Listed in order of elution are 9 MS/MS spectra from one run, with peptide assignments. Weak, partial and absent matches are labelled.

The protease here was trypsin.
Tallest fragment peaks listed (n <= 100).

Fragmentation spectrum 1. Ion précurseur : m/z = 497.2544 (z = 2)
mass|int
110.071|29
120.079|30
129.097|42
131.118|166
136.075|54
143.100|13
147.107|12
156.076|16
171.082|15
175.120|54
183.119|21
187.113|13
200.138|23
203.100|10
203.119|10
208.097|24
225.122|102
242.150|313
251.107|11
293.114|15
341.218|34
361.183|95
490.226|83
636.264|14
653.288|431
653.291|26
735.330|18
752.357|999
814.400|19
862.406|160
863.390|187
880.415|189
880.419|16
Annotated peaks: y1 175.12, y3 361.18, y4 490.23, y5 653.29, y6 752.36, y7 880.42, b2 242.15, b3 341.22, y5-NH3 636.26, y6-NH3 735.33, y7-H2O 862.41, y7-NH3 863.39, b2-NH3 225.12, internal-YE 293.11, Y immonium 136.08
Call: IQVYEGER
Chance of being right: 0.98
Monoisotopic mass: 992.4927 Da; Explained intensity: 85%; Backbone bonds with an ion: 6 of 7; Precursor neutral mass: 992.494 Da

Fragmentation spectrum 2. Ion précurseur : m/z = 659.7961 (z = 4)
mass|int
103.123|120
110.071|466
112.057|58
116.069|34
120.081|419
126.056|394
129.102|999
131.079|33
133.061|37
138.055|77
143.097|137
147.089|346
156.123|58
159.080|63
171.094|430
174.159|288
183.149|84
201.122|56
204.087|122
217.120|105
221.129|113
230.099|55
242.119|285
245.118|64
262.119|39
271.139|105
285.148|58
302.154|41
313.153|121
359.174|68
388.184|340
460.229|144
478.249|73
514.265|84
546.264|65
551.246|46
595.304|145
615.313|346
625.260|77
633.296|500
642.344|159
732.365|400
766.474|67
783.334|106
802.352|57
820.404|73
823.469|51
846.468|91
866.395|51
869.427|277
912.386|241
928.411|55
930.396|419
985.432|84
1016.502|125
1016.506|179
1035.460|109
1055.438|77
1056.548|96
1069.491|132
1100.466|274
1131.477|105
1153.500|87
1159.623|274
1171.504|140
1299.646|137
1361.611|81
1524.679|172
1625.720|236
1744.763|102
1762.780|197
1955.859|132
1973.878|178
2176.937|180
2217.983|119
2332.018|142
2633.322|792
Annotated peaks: -
Call: none found
Precursor neutral mass: 2635.155 Da

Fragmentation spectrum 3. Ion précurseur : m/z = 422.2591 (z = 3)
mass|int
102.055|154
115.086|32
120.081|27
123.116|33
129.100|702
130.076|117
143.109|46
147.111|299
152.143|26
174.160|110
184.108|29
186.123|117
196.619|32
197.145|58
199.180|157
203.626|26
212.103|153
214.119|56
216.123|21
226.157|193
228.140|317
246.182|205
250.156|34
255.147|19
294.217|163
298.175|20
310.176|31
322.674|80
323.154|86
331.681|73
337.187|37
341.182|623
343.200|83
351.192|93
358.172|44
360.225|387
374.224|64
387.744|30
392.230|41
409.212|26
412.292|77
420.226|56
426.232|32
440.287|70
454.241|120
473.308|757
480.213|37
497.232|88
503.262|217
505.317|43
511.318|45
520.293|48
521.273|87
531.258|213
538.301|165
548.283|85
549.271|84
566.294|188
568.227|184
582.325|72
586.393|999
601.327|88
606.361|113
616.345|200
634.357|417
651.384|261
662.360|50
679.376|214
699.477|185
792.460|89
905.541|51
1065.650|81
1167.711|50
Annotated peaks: y1 147.11, y2 246.18, y3 360.23, y4 473.31, y5 586.39, y6 699.48, y10 1167.71, b2 226.16, b5 566.29, b6 679.38, b7 792.46, b8 905.54, y3-NH3 343.20, b4-NH3 420.23, b5-H2O 548.28, b5-NH3 549.27, b6-NH3++ 331.68, a5 538.30, a6 651.38, internal-LINV 440.29, E immonium 102.06
Call: PKPNELLINVK
Chance of being right: 0.90
Monoisotopic mass: 1263.7551 Da; Explained intensity: 45%; Backbone bonds with an ion: 8 of 10; Precursor neutral mass: 1263.755 Da

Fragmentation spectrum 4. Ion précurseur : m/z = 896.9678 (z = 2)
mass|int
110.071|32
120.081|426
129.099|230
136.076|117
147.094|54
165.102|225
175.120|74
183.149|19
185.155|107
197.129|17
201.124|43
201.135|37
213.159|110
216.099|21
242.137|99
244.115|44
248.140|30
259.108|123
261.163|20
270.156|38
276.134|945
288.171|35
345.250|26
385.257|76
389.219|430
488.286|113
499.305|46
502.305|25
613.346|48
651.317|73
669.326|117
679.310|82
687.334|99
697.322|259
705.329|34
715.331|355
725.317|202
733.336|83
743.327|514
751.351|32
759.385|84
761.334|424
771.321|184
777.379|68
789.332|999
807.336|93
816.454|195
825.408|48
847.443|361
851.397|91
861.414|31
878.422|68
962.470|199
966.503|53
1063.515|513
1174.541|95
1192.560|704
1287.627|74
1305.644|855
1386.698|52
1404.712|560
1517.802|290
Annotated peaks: -
Call: no reliable match
Precursor neutral mass: 1791.921 Da

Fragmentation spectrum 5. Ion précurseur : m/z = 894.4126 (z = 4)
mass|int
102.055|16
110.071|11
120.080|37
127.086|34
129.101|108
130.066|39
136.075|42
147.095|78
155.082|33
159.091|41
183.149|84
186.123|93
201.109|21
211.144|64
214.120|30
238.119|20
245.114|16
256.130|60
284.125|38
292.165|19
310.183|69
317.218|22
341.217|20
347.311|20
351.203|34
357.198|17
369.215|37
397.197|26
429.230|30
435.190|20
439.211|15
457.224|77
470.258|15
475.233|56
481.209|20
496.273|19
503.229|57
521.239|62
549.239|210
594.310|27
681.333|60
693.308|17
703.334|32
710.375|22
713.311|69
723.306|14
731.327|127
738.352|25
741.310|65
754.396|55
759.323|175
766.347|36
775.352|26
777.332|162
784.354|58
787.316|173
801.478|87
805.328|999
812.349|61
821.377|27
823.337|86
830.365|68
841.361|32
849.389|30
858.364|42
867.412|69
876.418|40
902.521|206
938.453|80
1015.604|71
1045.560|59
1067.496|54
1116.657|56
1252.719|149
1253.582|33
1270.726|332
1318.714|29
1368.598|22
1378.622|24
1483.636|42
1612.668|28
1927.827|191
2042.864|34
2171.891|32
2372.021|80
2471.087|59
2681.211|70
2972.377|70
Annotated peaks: -
Call: no reliable match
Precursor neutral mass: 3573.621 Da

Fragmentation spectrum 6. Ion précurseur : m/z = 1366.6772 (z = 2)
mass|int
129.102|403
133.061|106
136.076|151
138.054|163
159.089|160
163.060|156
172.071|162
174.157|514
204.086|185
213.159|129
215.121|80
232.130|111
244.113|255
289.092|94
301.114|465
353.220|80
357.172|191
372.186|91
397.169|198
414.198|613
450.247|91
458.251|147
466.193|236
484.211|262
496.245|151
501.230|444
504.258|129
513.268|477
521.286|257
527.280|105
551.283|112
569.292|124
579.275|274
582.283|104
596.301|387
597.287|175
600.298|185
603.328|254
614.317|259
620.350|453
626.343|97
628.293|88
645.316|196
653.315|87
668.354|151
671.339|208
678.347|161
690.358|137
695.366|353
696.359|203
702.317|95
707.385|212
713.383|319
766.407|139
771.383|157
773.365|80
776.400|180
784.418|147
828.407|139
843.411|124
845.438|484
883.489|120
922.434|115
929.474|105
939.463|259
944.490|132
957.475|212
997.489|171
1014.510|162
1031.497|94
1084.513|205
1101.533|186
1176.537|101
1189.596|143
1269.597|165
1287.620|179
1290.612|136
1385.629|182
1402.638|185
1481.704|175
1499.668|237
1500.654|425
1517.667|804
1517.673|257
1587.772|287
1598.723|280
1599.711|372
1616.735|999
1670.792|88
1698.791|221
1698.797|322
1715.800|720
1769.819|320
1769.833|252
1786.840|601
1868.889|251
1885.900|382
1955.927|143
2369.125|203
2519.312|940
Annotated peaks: -
Call: not identified
Precursor neutral mass: 2731.340 Da

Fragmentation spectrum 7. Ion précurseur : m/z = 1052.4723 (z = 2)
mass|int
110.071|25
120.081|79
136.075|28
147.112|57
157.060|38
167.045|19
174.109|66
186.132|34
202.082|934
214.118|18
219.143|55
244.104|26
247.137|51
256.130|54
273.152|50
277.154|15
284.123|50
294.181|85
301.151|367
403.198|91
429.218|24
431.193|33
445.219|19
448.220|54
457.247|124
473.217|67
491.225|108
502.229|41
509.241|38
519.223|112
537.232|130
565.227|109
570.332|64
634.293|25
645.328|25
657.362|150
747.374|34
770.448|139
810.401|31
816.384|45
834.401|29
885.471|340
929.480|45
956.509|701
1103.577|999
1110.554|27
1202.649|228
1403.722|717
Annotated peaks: -
Call: no confident match
Precursor neutral mass: 2102.930 Da

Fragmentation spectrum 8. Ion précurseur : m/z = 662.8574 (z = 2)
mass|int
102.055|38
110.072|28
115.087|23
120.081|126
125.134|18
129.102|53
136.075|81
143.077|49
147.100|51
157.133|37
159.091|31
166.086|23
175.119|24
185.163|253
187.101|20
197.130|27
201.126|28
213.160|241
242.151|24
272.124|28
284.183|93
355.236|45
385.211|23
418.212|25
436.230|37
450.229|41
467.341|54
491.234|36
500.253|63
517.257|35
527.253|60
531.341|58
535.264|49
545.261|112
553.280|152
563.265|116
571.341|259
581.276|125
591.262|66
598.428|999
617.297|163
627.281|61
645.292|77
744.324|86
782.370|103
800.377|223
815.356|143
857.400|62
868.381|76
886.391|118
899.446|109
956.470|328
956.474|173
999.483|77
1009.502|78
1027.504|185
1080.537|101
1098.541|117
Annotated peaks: -
Call: unassigned
Precursor neutral mass: 1323.700 Da

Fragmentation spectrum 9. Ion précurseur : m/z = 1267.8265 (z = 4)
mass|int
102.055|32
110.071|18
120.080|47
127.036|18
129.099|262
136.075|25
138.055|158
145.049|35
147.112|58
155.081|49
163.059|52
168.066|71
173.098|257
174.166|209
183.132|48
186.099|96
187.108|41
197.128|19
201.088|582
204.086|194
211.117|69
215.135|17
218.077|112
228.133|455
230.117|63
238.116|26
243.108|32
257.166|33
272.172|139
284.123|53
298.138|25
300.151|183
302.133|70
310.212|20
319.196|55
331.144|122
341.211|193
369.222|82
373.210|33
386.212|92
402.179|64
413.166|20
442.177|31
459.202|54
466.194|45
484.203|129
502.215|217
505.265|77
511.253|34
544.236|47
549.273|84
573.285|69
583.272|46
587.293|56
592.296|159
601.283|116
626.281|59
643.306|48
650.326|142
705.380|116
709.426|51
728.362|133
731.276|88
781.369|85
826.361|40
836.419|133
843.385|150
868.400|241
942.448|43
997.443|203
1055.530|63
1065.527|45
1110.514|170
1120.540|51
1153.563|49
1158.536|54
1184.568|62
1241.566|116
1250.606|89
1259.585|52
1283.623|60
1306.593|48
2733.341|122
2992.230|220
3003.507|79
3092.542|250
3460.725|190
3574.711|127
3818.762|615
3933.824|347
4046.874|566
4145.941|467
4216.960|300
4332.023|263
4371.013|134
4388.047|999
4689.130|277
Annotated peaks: -
Call: none found
Precursor neutral mass: 5067.277 Da